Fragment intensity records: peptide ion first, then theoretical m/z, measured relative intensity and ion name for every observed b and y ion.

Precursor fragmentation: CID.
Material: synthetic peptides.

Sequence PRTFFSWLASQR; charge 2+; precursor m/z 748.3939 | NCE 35
    254.16[151] = b2
    303.18[57] = y2
    355.21[75] = b3
    368.69[38] = b6++
    380.71[19] = y6++
    390.21[151] = y3
    424.22[38] = y7++
    461.25[207] = y4
    461.73[75] = b7++
    497.76[57] = y8++
    502.28[113] = b4
    518.27[226] = b8++
    553.79[38] = b9++
    571.29[57] = y9++
    574.33[339] = y5
    597.31[57] = b10++
    621.82[151] = y10++
    649.35[207] = b5
    661.34[189] = b11++
    699.87[377] = y11++
    736.38[283] = b6
    760.41[207] = y6
    847.44[490] = y7
    922.46[283] = b7
    994.51[434] = y8
    1035.54[452] = b8
    1106.58[547] = b9
    1141.58[396] = y9
    1193.61[132] = b10
    1242.63[999] = y10
    1321.67[396] = b11

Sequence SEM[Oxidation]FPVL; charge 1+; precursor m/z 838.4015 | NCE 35
    328.22[190] = y3
    364.12[150] = b3
    475.29[180] = y4
    511.19[619] = b4
    608.24[230] = b5
    622.33[130] = y5
    707.31[999] = b6

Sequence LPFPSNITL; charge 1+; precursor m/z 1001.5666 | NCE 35
    358.21[10] = b3
    455.27[30] = b4
    460.28[20] = y4
    542.30[70] = b5
    644.36[999] = y6
    656.34[250] = b6
    769.42[529] = b7
    791.43[420] = y7
    870.47[220] = b8
    888.48[260] = y8

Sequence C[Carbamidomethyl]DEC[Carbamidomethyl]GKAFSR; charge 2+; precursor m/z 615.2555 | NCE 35
    175.12[34] = y1
    262.15[202] = y2
    276.06[236] = b2
    405.11[415] = b3
    409.22[505] = y3
    411.15[11] = b7++
    413.21[202] = y7++
    477.73[763] = y8++
    480.26[999] = y4
    484.68[34] = b8++
    528.20[56] = b9++
    535.24[191] = y9++
    565.14[202] = b4
    608.35[213] = y5
    622.16[79] = b5
    665.37[618] = y6
    750.25[90] = b6
    821.29[157] = b7
    825.40[730] = y7
    954.45[415] = y8
    968.36[146] = b8
    1055.39[56] = b9
    1069.47[34] = y9

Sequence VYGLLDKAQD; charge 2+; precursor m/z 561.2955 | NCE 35
    262.10[70] = y2
    263.14[230] = b2
    320.16[170] = b3
    333.14[30] = y3
    345.18[40] = y6++
    395.23[20] = b7++
    401.72[30] = y7++
    430.23[100] = y8++
    430.75[50] = b8++
    433.24[230] = b4
    461.24[140] = y4
    494.78[999] = b9++
    511.76[220] = y9++
    546.33[579] = b5
    576.26[330] = y5
    661.36[140] = b6
    689.35[599] = y6
    789.45[60] = b7
    802.43[80] = y7
    859.45[609] = y8
    860.49[410] = b8
    988.55[110] = b9
    1022.52[20] = y9

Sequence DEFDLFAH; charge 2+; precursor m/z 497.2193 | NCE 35
    156.08[360] = y1
    227.11[210] = y2
    244.14[10] = y4++
    245.08[579] = b2
    301.65[20] = y5++
    374.18[250] = y3
    375.18[140] = y6++
    392.15[200] = b3
    439.71[50] = y7++
    487.27[549] = y4
    507.17[70] = b4
    602.29[539] = y5
    620.26[240] = b5
    749.36[999] = y6
    767.32[210] = b6
    838.36[230] = b7

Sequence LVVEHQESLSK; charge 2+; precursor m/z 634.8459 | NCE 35
    213.16[80] = b2
    234.14[50] = y2
    312.23[40] = b3
    347.23[20] = y3
    414.71[170] = y7++
    434.26[110] = y4
    441.27[30] = b4
    461.74[20] = b8++
    479.24[50] = y8++
    528.77[999] = y9++
    563.30[80] = y5
    578.33[250] = b5
    691.36[180] = y6
    706.39[60] = b6
    828.42[370] = y7
    835.43[110] = b7
    922.46[40] = b8
    957.46[300] = y8
    1035.55[80] = b9
    1056.53[340] = y9
    1122.58[60] = b10

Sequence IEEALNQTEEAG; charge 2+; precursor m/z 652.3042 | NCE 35
    243.13[45] = b2
    276.12[45] = y3
    372.18[79] = b3
    405.16[56] = y4
    443.21[112] = b4
    506.21[337] = y5
    556.30[920] = b5
    634.27[505] = y6
    670.34[191] = b6
    748.31[999] = y7
    798.40[370] = b7
    861.39[79] = y8
    899.45[90] = b8
    932.43[112] = y9
    1028.49[180] = b9
    1061.47[34] = y10
    1157.53[258] = b10

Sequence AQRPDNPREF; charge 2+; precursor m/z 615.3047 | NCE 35
    200.10[30] = b2
    356.20[130] = b3
    437.71[10] = y7++
    451.23[20] = y3
    468.24[140] = b8++
    515.76[100] = y8++
    532.77[230] = b9++
    548.28[110] = y4
    568.28[999] = b5
    579.79[10] = y9++
    662.33[869] = y5
    682.33[160] = b6
    874.41[250] = y7

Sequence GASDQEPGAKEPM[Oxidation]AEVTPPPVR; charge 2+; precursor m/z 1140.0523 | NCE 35
    565.35[999] = y5
    666.39[250] = y6
    765.46[250] = y7
    813.34[250] = b9
    894.50[125] = y8
    1053.00[375] = b21++
    1070.47[500] = b11
    1209.63[749] = y11
    1338.67[250] = y12
    1466.77[125] = y13
    1691.88[250] = y16
    1714.76[125] = b17

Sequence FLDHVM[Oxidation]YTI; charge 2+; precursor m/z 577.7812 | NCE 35
    233.15[170] = y2
    261.16[30] = b2
    376.19[20] = b3
    390.19[20] = y6++
    396.21[110] = y3
    447.70[80] = y7++
    461.71[60] = b7++
    504.25[30] = y8++
    512.23[999] = b8++
    513.25[40] = b4
    543.25[30] = y4
    612.31[50] = b5
    642.32[20] = y5
    759.35[250] = b6
    894.40[50] = y7
    922.41[300] = b7
    1023.46[270] = b8

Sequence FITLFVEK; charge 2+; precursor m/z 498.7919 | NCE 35
    261.16[220] = b2
    362.21[40] = b3
    375.22[10] = y3
    475.29[10] = b4
    522.29[50] = y4
    635.38[70] = y5
    736.42[999] = y6
    849.51[20] = y7
    850.47[20] = b7

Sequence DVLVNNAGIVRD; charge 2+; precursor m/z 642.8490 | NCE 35
    215.10[120] = b2
    290.15[300] = y2
    328.19[430] = b3
    389.21[440] = y3
    427.26[280] = b4
    429.73[10] = y8++
    479.26[50] = y9++
    502.30[100] = y4
    535.80[769] = y10++
    541.30[70] = b5
    559.32[390] = y5
    576.33[370] = b11++
    585.34[30] = y11++
    630.36[160] = y6
    655.34[50] = b6
    726.38[160] = b7
    744.40[170] = y7
    783.40[40] = b8
    858.44[999] = y8
    896.48[230] = b9
    957.51[480] = y9
    995.55[260] = b10
    1070.60[110] = y10